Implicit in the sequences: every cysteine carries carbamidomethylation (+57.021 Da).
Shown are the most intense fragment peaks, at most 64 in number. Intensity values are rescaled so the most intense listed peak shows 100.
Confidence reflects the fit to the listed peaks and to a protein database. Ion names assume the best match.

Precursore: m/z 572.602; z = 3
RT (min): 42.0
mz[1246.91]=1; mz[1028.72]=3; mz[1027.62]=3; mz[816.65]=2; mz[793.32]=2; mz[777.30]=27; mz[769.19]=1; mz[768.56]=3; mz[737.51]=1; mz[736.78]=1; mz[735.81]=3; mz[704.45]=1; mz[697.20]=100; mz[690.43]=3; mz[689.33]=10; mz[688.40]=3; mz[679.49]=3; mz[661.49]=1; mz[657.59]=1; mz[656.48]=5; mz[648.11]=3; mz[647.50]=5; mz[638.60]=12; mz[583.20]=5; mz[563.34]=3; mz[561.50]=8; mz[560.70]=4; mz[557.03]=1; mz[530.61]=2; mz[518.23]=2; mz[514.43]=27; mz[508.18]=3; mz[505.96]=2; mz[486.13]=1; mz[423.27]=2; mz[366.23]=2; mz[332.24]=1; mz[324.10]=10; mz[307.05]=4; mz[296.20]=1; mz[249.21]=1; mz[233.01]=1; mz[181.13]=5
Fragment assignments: y6 = 656.48 | y7 = 816.65 | y9 = 1027.62 | y9²⁺ = 514.43 | y10²⁺ = 583.20 | y11²⁺ = 647.50 | y12²⁺ = 697.20 | y13²⁺ = 777.30 | b2 = 324.10 | b3 = 423.27 | b5 = 689.33 | b11²⁺ = 679.49 | b12²⁺ = 735.81 | y11-H2O²⁺ or y6-H2O = 638.60 | y6 13C = 657.59 | b5 13C = 690.43
Proposed peptide: YCVEHPNCPAELVK (0.99)
Cleavages seen: 9 of 13; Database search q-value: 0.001; Neutral mass: 1714.784 Da

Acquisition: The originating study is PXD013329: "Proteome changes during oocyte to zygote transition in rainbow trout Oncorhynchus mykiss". In terms of species, the sample is from Oncorhynchus mykiss. Sample conditions: material: egg; extract: 1% SDS lysate, in-gel trypsin digest. The peptides result from digestion with trypsin. Fragmentation: CID; instrument: LTQ Orbitrap Elite. Low-resolution MS/MS; allow 0.5 m/z on fragment masses.